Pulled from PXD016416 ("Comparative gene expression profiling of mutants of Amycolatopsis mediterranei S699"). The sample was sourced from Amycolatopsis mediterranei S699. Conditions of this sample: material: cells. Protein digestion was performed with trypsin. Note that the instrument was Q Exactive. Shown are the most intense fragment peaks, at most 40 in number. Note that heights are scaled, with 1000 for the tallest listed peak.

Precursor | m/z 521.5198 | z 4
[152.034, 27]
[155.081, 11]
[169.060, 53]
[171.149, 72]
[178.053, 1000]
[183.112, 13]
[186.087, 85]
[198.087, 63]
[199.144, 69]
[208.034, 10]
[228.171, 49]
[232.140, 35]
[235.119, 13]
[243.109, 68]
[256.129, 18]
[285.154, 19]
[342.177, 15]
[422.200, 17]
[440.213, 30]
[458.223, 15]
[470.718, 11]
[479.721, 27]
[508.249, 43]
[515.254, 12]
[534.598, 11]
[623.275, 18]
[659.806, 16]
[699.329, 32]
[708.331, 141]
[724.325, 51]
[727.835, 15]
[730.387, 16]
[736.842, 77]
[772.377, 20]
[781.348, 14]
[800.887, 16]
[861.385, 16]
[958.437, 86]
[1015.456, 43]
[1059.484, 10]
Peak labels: 232.14 -> y2 +GR, 508.25 -> y4 +FE, 623.28 -> y5 +D, 724.33 -> y6 +T, 861.39 -> y7 +H, 958.44 -> y8 +P, 479.72 -> y8(2+), 1059.48 -> y9 +T, 659.81 -> y12(2+) +GTT, 708.33 -> y13(2+) +P, 772.38 -> y14(2+) +K, 515.25 -> y14(3+), 243.11 -> b2 +(cam)-GQ, 342.18 -> b3 +V, 470.72 -> y8-H2O(2+), 699.33 -> y13-H2O(2+), 256.13 -> int. PGT, 458.22 -> int. PGTTT
Leading candidate: (cam)-GQVVVKPGTTTPHTDFEGR (prob. 60%); GQVVVK(cam)PGTTTPHTDFEGR (prob. 15%); anything else (prob. 25%)